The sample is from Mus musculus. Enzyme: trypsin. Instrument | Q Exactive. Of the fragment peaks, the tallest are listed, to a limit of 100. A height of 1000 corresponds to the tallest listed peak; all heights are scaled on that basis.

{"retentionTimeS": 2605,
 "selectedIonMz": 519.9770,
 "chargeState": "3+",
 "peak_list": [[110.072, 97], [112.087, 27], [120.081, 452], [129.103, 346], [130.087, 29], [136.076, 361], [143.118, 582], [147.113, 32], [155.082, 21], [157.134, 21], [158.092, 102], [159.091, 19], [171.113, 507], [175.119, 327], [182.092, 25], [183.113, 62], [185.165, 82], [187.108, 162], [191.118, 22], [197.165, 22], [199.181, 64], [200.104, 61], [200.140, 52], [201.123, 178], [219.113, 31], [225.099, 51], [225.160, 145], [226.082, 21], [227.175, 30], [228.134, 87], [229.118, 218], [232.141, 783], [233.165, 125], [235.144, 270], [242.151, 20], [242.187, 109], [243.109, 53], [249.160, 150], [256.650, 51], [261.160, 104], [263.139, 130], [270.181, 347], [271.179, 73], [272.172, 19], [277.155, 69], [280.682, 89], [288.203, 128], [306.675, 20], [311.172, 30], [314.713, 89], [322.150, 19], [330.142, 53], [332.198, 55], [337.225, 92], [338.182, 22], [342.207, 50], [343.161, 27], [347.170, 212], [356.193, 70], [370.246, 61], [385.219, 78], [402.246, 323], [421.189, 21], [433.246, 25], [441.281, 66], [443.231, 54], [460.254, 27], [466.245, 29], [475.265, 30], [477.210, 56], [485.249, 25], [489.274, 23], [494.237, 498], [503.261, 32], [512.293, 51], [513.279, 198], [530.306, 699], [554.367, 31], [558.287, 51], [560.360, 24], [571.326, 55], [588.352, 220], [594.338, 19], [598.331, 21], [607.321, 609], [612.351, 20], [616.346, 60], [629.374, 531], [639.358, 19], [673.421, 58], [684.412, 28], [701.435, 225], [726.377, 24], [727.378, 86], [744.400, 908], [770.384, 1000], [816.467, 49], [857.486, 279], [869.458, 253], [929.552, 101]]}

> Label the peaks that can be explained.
[(112.087, "R-NH3 immonium"), (120.081, "F immonium"), (158.092, "y1-NH3"), (175.119, "y1"), (225.160, "b2-NH3"), (242.187, "b2"), (271.179, "y2-NH3"), (288.203, "y2"), (306.675, "y5-NH3^2"), (332.198, "AFL internal"), (343.161, "DVQ internal"), (347.170, "QAF internal"), (356.193, "QNI internal"), (370.246, "b3"), (385.219, "y3-NH3"), (402.246, "y3"), (441.281, "b4"), (460.254, "QAFL internal"), (475.265, "KQAF internal"), (489.274, "FLLD internal"), (512.293, "y4-H2O"), (513.279, "y4-NH3"), (530.306, "y4"), (560.360, "a5"), (571.326, "b5-NH3"), (588.352, "b5"), (612.351, "y5-NH3"), (629.374, "y5"), (684.412, "b6-NH3"), (701.435, "b6"), (727.378, "y6-NH3"), (744.400, "y6"), (857.486, "y7"), (929.552, "b8")]

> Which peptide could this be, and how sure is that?
LKQAFLLDVQNIR
Reliability: near certain, 99%

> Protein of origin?
Prominin 1 (Prom1, G5E8G5), residues 668 to 680.